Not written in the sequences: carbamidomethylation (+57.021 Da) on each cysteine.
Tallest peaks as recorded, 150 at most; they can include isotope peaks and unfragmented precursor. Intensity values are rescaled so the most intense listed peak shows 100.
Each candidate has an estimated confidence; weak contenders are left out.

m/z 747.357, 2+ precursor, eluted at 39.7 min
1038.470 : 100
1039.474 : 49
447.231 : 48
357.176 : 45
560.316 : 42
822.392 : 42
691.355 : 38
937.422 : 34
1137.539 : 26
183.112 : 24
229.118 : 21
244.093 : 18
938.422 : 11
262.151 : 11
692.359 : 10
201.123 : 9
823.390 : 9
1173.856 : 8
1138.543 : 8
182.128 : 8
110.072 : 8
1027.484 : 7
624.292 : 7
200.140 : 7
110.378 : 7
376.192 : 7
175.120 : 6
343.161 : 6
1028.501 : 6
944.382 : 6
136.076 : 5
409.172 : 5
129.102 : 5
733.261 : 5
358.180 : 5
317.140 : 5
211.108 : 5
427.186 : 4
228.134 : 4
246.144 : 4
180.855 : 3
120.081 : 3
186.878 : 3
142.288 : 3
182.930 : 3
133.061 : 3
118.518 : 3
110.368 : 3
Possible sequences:
- LDQVTDMMIANSR (0.99)
Modified residues: none; Theoretical neutral mass: 1492.7014 Da; Backbone bonds with an ion: 11 of 12; From protein: Partitioning defective 6 homolog beta (PARD6B, Q9BYG5); Measured neutral mass: 1492.699 Da
Assigned peaks: 1038.470 y9; 1039.474 y9 M+1; 447.231 y4; 357.176 b3; 560.316 y5; 822.392 y7; 691.355 y6; 937.422 y8; 1137.539 y10; 229.118 b2; 244.093 int DQ; 938.422 y8 M+1; 262.151 y2; 692.359 y6 M+1; 201.123 a2; 823.390 y7 M+1; 1138.543 y10 M+1; 624.292 y11-H2O^2; 200.140 int QV-CO; 376.192 y3; 175.120 y1; 343.161 int DQV; 358.180 y3-H2O; 211.108 b2-H2O; 228.134 int QV

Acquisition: Species sampled: Homo sapiens. For these spectra the fragmentation method was HCD.